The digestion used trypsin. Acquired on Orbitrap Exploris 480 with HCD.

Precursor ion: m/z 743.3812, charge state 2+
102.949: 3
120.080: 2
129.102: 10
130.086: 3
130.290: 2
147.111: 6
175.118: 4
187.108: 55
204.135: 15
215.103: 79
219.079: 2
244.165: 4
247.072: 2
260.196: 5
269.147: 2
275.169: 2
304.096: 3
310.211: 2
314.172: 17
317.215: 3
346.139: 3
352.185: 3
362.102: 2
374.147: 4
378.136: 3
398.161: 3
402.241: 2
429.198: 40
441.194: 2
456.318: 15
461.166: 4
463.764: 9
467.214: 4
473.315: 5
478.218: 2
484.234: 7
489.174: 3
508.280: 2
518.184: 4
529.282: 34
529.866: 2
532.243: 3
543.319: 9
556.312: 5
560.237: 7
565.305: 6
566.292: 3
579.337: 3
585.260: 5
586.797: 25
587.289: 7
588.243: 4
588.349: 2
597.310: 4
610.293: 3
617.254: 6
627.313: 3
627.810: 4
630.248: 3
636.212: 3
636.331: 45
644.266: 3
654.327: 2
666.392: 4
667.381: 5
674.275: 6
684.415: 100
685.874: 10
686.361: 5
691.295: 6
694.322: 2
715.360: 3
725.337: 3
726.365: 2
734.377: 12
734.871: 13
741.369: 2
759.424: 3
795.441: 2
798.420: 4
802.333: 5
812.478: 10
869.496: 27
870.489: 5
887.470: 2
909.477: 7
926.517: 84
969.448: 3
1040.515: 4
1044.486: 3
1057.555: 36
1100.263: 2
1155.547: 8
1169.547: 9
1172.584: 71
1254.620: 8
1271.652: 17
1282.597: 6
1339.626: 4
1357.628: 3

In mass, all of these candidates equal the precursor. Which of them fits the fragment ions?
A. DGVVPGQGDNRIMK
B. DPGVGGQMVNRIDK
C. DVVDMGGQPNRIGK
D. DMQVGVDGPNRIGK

Answer: C
Compare the matched b and y ions: 3 for A, 3 for B, 25 for C and 13 for D.

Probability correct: 99%
Explained peaks:
mz,ion
147.11,y1 +K
204.14,y2 +G
317.22,y3 +I
473.32,y4 +R
684.42,y6 +PN
812.48,y7 +Q
869.50,y8 +G
926.52,y9 +G
463.76,y9++
1057.56,y10 +M
529.28,y10++
1172.58,y11 +D
586.80,y11++
1271.65,y12 +V
636.33,y12++
685.87,y13++ +V
215.10,b2 +DV
314.17,b3 +V
429.20,b4 +D
560.24,b5 +M
617.25,b6 +G
674.28,b7 +G
802.33,b8 +Q
1169.55,b11 +PNR
1339.63,b13 +IG
129.10,y1-H2O
130.09,y1-NH3
667.38,y6-NH3
795.44,y7-NH3
909.48,y9-NH3
1040.52,y10-NH3
1155.55,y11-NH3
1254.62,y12-NH3
627.31,y12-H2O++
627.81,y12-NH3++
187.11,a2
532.24,a5
734.38,parent-H2O++
734.87,parent-NH3++
219.08,internal DM-CO
247.07,internal DM
304.10,internal DMG
374.15,internal MGGQ